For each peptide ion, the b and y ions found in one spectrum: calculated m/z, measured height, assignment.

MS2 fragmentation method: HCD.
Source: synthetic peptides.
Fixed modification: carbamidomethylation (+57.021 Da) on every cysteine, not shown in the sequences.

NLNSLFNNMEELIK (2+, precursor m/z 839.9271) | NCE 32
147.1128=26.0 (y1+)
228.1343=78.0 (b2+)
260.1969=20.0 (y2+)
342.1772=16.0 (b3+)
373.2809=14.0 (y3+)
429.2092=27.0 (b4+)
502.3235=21.0 (y4+)
542.2933=4.0 (b5+)
631.3661=17.0 (y5+)
762.4066=17.0 (y6+)
876.4495=17.0 (y7+)
990.4924=58.0 (y8+)
1137.5609=100.0 (y9+)
1250.6449=31.0 (y10+)
1337.6770=35.0 (y11+)
1451.7198=40.0 (y12+)

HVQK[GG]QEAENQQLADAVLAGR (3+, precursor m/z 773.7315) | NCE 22
232.1404=2.0 (y2+)
237.1346=1.0 (b2+)
303.1775=2.0 (y3+)
416.2616=3.0 (y4+)
515.3300=2.0 (y5+)
532.7596=1.0 (b8++)
586.3671=2.0 (y6+)
589.7811=1.0 (b9++)
653.8104=5.0 (b10++)
701.3940=4.0 (y7+)
717.8397=7.0 (b11++)
735.3896=1.0 (b5+)
772.4312=12.0 (y8+)
774.3817=100.0 (b12++)
809.9003=3.0 (b13++)
867.4137=3.0 (b14++)
885.5153=6.0 (y9+)
902.9323=2.0 (b15++)
952.4665=2.0 (b16++)
1009.0085=1.0 (b17++)
1013.5738=4.0 (y10+)
1044.5271=2.0 (b18++)
1064.5120=1.0 (b8+)

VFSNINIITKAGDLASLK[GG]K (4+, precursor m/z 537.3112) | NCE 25
147.1128=6.0 (y1+)
247.1441=36.0 (b2+)
295.1870=14.0 (y4++)
330.7056=8.0 (y5++)
334.1761=4.0 (b3+)
387.2476=3.0 (y6++)
389.2507=21.0 (y2+)
448.2191=8.0 (b4+)
453.6049=2.0 (y12+++)
502.3347=17.0 (y3+)
508.7904=4.0 (y9++)
561.3031=12.0 (b5+)
567.0086=5.0 (y15+++)
572.8379=8.0 (y10++)
589.3668=88.0 (y4+)
605.0229=3.0 (y16+++)
623.3617=50.0 (y11++)
634.0336=15.0 (y17+++)
660.4039=29.0 (y5+)
675.3461=23.0 (b6+)
679.9037=100.0 (y12++)
683.0564=13.0 (y18+++)
687.3748=30.0 (b13++)
736.4457=35.0 (y13++)
743.9169=3.0 (b14++)
773.4880=6.0 (y6+)
788.4301=13.0 (b7+)
793.4672=52.0 (y14++)
850.0093=15.0 (y15++)
888.5149=3.0 (y7+)
901.5142=2.0 (b8+)
907.0307=6.0 (y16++)
945.5364=8.0 (y8+)
1016.5735=6.0 (y9+)
1373.7423=3.0 (b13+)

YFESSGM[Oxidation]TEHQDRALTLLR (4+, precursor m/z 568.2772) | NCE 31
175.1190=34.4 (y1+)
288.2030=4.9 (y2+)
311.1390=52.4 (b2+)
408.2387=4.9 (y10+++)
421.7822=18.0 (y7++)
440.1816=4.9 (b3+)
479.2956=11.5 (y8++)
484.9354=8.2 (y12+++)
502.3347=4.9 (y4+)
543.3250=27.9 (y9++)
552.9544=39.4 (y14+++)
581.9651=72.1 (y15+++)
610.9758=100.0 (y16+++)
611.8544=62.3 (y10++)
653.9899=70.5 (y17+++)
676.3757=42.6 (y11++)
699.3300=6.6 (b18+++)
703.0128=34.4 (y18+++)
726.8995=73.8 (y12++)
800.4172=11.5 (y13++)
828.9279=36.1 (y14++)
872.4440=31.2 (y15++)
915.9600=52.4 (y16++)
980.4813=8.2 (y17++)

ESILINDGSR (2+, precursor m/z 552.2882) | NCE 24
175.1190=1.0 (y1+)
217.0819=10.0 (b2+)
262.1510=1.0 (y2+)
319.1725=9.0 (y3+)
330.1660=24.0 (b3+)
331.1668=4.0 (y6++)
387.7089=10.0 (y7++)
434.1994=9.0 (y4+)
443.2500=17.0 (b4+)
444.2509=14.0 (y8++)
487.7669=1.0 (y9++)
548.2423=100.0 (y5+)
556.3341=3.0 (b5+)
661.3264=91.0 (y6+)
774.4105=60.0 (y7+)
887.4945=11.0 (y8+)
974.5266=2.0 (y9+)

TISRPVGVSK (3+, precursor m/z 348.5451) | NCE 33
147.1128=77.3 (y1+)
215.1390=10.7 (b2+)
234.1448=100.0 (y2+)
293.6816=4.0 (y6++)
333.2133=2.7 (y3+)
371.7321=2.7 (y7++)
390.2347=18.7 (y4+)
415.2481=82.7 (y8++)
458.2722=5.3 (b4+)
471.7902=12.0 (y9++)
489.3031=5.3 (y5+)
586.3559=21.3 (y6+)
711.4148=5.3 (b7+)
829.4890=5.3 (y8+)